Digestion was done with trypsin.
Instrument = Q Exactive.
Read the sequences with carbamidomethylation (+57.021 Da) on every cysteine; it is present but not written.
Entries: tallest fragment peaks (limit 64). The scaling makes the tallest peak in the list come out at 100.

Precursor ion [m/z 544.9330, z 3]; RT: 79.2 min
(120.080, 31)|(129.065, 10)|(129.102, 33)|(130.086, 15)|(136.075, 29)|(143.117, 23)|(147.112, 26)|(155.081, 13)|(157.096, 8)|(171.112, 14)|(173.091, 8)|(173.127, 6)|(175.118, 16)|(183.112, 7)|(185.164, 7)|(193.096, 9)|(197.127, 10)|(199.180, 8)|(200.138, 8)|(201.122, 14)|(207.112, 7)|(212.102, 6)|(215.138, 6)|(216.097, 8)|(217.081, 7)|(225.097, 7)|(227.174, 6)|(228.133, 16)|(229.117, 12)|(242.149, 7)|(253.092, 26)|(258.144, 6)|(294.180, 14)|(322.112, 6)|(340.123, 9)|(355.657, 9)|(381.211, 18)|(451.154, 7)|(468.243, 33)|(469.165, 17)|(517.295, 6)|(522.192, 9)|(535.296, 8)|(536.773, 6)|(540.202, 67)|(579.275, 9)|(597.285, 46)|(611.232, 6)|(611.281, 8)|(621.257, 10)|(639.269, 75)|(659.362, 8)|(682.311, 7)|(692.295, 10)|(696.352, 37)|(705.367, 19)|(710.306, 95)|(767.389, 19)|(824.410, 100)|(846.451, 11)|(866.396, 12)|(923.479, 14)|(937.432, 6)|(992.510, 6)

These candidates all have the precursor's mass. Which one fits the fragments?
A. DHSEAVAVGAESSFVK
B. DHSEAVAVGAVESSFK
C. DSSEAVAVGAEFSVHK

DHSEAVAVGAVESSFK, option B.

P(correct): 0.99
Assigned peaks:
| m/z | ion |
|---|---|
| 824.410 | y8 |
| 710.306 | b7 |
| 639.269 | b6 |
| 540.202 | b5 |
| 597.285 | y5 |
| 696.352 | y6 |
| 468.243 | y4 |
| 129.102 | y1-H2O |
| 120.080 | immonium F |
| 147.112 | y1 |
| 253.092 | b2 |
| 143.117 | internal-AV-CO |
| 767.389 | y7 |
| 381.211 | y3 |
| 469.165 | b4 |
| 228.133 | internal-AVG |
| 130.086 | y1-NH3 |
| 171.112 | internal-AV |
| 294.180 | y2 |
| 923.479 | y9 |
| 201.122 | internal-VE-CO |
| 866.396 | b9 |
| 229.117 | internal-VE |
| 692.295 | b7-H2O |
| 129.065 | internal-GA |
| 621.257 | b6-H2O |
| 522.192 | b5-H2O |
| 579.275 | y5-H2O |
| 340.123 | b3 |
| 355.657 | b7++ |
| 157.096 | internal-VG |
| 225.097 | a2 |
| 242.149 | internal-AVA |
| 217.081 | internal-SE |
| 682.311 | a7 |
| 451.154 | b4-H2O |
| 322.112 | b3-H2O |
| 937.432 | b10 |